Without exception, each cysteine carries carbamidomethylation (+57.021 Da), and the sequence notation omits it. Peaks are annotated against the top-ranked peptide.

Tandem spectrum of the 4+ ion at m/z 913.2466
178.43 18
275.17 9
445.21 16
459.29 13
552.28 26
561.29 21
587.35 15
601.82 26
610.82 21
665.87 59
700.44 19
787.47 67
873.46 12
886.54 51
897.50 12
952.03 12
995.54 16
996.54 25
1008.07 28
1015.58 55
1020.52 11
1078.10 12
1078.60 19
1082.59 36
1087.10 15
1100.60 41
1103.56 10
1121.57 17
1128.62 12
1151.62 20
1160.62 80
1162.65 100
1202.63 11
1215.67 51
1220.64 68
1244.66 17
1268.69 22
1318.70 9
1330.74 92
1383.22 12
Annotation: 275.17 [y2], 459.29 [y4], 587.35 [y5], 700.44 [y6], 787.47 [y7], 886.54 [y8], 1015.58 [y9], 1162.65 [y10], 1330.74 [y12], 665.87 [y12^2+], 1215.67 [y22^2+], 873.46 [b8], 1020.52 [b9], 1121.57 [b10], 561.29 [b10^2+], 1220.64 [b11], 610.82 [b11^2+], 1008.07 [b18^2+], 1087.10 [b20^2+], 1160.62 [b21^2+], 1244.66 [b23^2+], 1103.56 [b10-H2O], 552.28 [b10-H2O^2+], 1202.63 [b11-H2O], 601.82 [b11-H2O^2+], 1078.10 [b20-H2O^2+], 1078.60 [b20-NH3^2+], 1151.62 [b21-H2O^2+], 445.21 [int(PAFE)]
Best match: M[Oxidation]KALVEQGFTVPEIKTILGTM[Oxidation]PAFEVSLQALQK - 0.90
Modified residues: oxidation on M1 and oxidation on M21 | Calculated monoisotopic mass: 3648.9511 Da | Mass error: +1.7 ppm | Bonds covered: 15 of 32 | Protein: Apolipoprotein B-100 (APOB, P04114) | Residues: 2577-2609 | Taxon: Homo sapiens | Measured neutral mass: 3648.957 Da | Order not shown by the fragments: M1-G8, P12-L18, G19-T20, P22-A23, A30-L31, Q32-K33

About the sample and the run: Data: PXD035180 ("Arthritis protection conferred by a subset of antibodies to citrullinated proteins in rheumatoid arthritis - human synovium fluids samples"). organism=Homo sapiens. Synovial fluid from rheumatoid arthritis patients was subjected to immunoprecipitation with monoclonal anti-citrullinated protein antibodies (E4, L2, and the non-citrulline-binding mutant E4m) to identify captured proteins. Conditions of this sample: material: synovial fluid, immunoprecipitated; clinical group: rheumatoid arthritis. The peptides come from proteins digested with trypsin. Mass spectrometer Orbitrap Fusion Lumos, fragmentation HCD.